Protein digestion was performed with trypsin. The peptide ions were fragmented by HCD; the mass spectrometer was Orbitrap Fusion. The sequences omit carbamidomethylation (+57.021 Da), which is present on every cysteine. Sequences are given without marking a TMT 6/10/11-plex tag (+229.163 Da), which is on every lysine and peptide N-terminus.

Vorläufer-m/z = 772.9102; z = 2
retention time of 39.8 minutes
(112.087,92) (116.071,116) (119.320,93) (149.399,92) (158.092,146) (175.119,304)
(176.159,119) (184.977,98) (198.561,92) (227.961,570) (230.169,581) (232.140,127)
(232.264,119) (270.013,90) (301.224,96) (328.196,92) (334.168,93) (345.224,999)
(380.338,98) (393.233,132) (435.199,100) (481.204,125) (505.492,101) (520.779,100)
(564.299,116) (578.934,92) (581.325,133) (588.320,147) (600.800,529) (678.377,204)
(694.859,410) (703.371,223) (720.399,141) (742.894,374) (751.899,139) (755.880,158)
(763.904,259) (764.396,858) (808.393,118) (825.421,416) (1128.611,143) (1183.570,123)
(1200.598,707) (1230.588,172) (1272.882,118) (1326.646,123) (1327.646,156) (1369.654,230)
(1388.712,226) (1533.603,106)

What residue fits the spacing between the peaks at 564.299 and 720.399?
For a gap of 156.100, the match is arginine (R), with residue mass 156.101.

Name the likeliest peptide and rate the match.
YGNRPGPNDLGR
Confidence: 99%
Also possible: none

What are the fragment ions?
175.119: y1; 232.140: y2; 345.224: y3; 825.421: y8; 393.233: b1; 564.299: b3; 720.399: b4; 1200.598: b9; 600.800: b9^2; 158.092: y1-NH3; 328.196: y3-NH3; 808.393: y8-NH3; 703.371: b4-NH3; 1183.570: b9-NH3; 763.904: prec-H2O^2; 764.396: prec-NH3^2; 481.204: PGPND internal; 112.087: immonium R-NH3; 230.169: tag ion

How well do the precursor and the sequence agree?
The calculated m/z is 772.9102, so the error is 0.0 ppm.